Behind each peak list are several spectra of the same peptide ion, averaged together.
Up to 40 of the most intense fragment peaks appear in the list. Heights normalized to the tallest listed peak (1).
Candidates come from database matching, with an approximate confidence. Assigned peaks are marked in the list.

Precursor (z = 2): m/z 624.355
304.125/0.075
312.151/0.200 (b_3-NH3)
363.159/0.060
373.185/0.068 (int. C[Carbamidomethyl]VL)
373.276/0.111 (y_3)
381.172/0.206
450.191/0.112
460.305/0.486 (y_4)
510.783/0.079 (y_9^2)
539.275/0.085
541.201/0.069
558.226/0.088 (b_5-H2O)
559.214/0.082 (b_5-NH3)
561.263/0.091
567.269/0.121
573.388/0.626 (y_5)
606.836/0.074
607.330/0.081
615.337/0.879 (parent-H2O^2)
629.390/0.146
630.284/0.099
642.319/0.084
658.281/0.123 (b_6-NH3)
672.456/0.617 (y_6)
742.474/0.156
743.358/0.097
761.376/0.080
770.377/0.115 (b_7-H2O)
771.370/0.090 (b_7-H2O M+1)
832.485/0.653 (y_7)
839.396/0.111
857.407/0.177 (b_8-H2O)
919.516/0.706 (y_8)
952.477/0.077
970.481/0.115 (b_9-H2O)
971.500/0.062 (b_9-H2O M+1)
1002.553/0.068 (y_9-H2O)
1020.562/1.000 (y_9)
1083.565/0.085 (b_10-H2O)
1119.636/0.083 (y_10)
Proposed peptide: QVTSC[Carbamidomethyl]VLSLLK (very strong)
Mods: carbamidomethylation on C5; Chemical formula: C54H98N14O17S; Order taken from the database: L9-K11

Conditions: The sample originates from Zea mays. The experiment used CID for fragmentation.